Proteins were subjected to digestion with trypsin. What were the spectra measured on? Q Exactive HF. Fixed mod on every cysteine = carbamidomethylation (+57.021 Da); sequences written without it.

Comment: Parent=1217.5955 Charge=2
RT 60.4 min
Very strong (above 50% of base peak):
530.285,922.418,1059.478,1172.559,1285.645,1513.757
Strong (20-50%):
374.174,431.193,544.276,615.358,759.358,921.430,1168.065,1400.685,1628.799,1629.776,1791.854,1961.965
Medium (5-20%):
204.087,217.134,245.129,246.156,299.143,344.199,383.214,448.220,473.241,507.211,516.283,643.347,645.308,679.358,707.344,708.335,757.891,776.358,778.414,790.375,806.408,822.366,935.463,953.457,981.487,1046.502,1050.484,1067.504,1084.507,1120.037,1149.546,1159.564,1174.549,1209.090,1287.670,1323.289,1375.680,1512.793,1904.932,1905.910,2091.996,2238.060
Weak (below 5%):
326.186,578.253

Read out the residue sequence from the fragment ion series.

The precursor m/z of 1217.5955 at charge 2+ translates to a neutral mass of 2433.176 Da.

y series, read from the C-terminus, beginning at water plus a proton (19.018):
y2 246.156: +227.138 = a mass that would fit A + R, or L/I + N, or Q + V
y3 383.214: +137.058 = H
y4 530.285: +147.071 = F
y5 645.308: +115.023 = D
y6 759.358: +114.050 = N
y7 922.418: +163.060 = Y
y8 1059.478: +137.060 = H
y9 1172.559: +113.081 = L/I
y10 1285.645: +113.086 = L/I
y11 1400.685: +115.040 = D
y12 1513.757: +113.072 = L/I
y13 1628.799: +115.042 = D
y14 1791.854: +163.055 = Y
y16 1961.965: +170.111 = a mass that would fit A + V, or G + L/I
y18 2238.060: +276.095 = a mass that would fit E + F, or E + M(+15.99)
How far from the last y ion to MH+? 196.12 = a mass that would fit P + V

b ions in order from the N-terminus, measured from a proton (1.007):
b ion 344.199: +343.192 = an unresolved gap
b ion 473.241: +129.042 = E
b ion 643.347: +170.106 = a mass that would fit A + V, or G + L/I
b ion 806.408: +163.061 = Y
b ion 921.430: +115.022 = D
b ion 1149.546: +228.116 = a mass that would fit D + L/I, or E + V

From b 344.199, y 2238.060 and the neutral mass: 147.07 = F

Together the steps give [gap 196.12]FE[gap 170.106]YDLDLLHYNDFH[gap 227.138], with each open stretch written as its mass. L = Leu or Ile.

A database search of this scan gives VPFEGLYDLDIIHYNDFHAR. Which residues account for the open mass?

196.12 = VP (calculated 196.121)
170.106 = GL (calculated 170.106)
227.138 = AR (calculated 227.138)
Whole peptide: calculated 2433.175 Da, measured 2433.176.

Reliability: 99%
What each peak is:
217.134 int. PF-CO
245.129 int. PF
246.156 y2
326.186 b3-H2O
344.199 b3
374.174 int. PFE
383.214 y3
431.193 int. PFEG
473.241 b4
507.211 int. YDLD
530.285 y4
544.276 int. PFEGL
643.347 b6
645.308 y5
707.344 int. PFEGLY
759.358 y6
778.414 a7
806.408 b7
921.430 b8
922.418 y7
981.487 y16^2+
1059.478 y8
1149.546 b10
1159.564 y19-NH3^2+
1168.065 y19^2+
1172.559 y9
1209.090 precursor-NH3^2+
1285.645 y10
1400.685 y11
1512.793 b13
1513.757 y12
1628.799 y13
1791.854 y14
1904.932 b16
1961.965 y16
2238.060 y18